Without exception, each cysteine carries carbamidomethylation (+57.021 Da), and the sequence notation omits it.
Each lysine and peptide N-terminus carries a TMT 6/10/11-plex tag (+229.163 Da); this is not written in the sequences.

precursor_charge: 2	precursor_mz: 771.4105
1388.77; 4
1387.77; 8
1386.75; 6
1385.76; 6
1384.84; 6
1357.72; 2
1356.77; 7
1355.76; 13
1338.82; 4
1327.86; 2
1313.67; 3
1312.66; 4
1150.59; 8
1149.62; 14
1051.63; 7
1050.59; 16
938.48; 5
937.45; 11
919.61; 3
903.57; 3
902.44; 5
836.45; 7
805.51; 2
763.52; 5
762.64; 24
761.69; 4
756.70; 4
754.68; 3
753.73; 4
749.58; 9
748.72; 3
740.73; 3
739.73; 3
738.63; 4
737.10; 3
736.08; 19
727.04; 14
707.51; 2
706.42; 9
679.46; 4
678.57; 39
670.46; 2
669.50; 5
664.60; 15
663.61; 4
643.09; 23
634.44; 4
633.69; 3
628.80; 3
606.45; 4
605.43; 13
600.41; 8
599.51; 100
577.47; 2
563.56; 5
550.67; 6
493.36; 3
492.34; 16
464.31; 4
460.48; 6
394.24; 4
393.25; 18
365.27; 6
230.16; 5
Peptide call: YVLTGRYDSAPA
Estimated probability: 0.99
Modified residues: only the fixed ones; Molecular formula: C67[13C]4H109N16[15N]O21; Calculated mass: 1540.8088 Da; Precursor mass error: -1.6 ppm; Share of listed intensity explained: 68%; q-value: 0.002; Protein's organism: Streptomyces avidinii; Cleavage: one end was not made by the enzyme; Order taken from the database: Y7-D8
Annotated peaks: a(1) = 365.27, b(1) = 393.25, b(1) iso1 = 394.24, a(2) = 464.31, b(2) = 492.34, b(2) iso1 = 493.36, a(3) = 577.47, b(8)²⁺ = 599.51, b(3) = 605.43, b(3) iso1 = 606.45, b(9)²⁺ = 643.09, b(10)²⁺ = 678.57, b(4) = 706.42, b(4) iso1 = 707.51, b(11)²⁺ = 727.04, prec-H2O²⁺ = 762.64, b(5) = 763.52, y(8) = 836.45, b(6) = 919.61, y(9) = 937.45, y(9) iso1 = 938.48, y(10) = 1050.59, y(10) iso1 = 1051.63, y(11) = 1149.62, y(11) iso1 = 1150.59, b(10)-NH3 = 1338.82, b(10) = 1355.76, b(10) iso1 = 1356.77

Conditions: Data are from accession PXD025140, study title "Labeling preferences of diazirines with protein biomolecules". This one is from Homo sapiens. The study evaluates how alkyl and aryl diazirine photoaffinity probes label amino acids, single proteins and the whole cell proteome. Neuroblastoma cells were treated with a panel of diazirine probes, irradiated, and labelled proteins were click-tagged with biotin, enriched and quantified by TMT multiplexing. Conditions of this sample: strain: SK-N-SH; material: cells; extract: streptavidin enrichment of probe-labelled proteins, tryptic peptides; fraction: fraction 3. Proteolysis was carried out with trypsin. Acquired on Orbitrap Fusion with CID. Fragment masses are of low resolution, good to about 0.5 m/z.